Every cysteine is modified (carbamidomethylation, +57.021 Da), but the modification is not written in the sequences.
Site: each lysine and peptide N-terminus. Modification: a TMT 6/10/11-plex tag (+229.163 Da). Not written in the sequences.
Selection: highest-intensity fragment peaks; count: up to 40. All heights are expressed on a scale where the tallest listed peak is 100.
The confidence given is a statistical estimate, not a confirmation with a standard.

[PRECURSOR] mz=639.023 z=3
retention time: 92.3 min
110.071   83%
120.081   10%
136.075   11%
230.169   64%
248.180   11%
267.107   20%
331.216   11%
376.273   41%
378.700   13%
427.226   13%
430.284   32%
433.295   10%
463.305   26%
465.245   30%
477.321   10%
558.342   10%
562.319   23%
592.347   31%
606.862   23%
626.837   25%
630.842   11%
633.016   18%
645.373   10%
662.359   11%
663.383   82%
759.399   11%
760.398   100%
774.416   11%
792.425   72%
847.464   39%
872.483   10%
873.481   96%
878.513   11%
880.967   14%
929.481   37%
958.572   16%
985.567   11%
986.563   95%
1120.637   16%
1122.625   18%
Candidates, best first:
1. SLQSDLLHEAESK [99%]
Mods: only the fixed ones; Matched intensity: 79%; Bonds covered: 11 of 12; From protein: Enoyl-CoA hydratase domain-containing protein 3, mitochondrial (ECHDC3, A0ABI7XWY7); Residues: 68-80; Precursor neutral mass: 1914.047 Da; Order taken from the database: S1-L2
Peak annotations:
  110.071 imm H
  230.169 cleaved tag
  267.107 int HE
  376.273 y1
  430.284 b2
  463.305 y2
  465.245 y6(2+)
  558.342 b3
  562.319 b8(2+)
  592.347 y3
  626.837 b9(2+)
  633.016 precursor-H2O(3+)
  645.373 b4
  662.359 b10(2+)
  663.383 y4
  760.398 b5
  774.416 y5-H2O
  792.425 y5
  873.481 b6
  929.481 y6
  958.572 a7
  986.563 b7

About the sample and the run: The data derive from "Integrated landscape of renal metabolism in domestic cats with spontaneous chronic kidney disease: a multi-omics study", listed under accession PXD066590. The sample originates from Felis catus. Sample conditions: material: kidney medulla. Cleaved with trypsin. Note that the instrument was Orbitrap Fusion Lumos.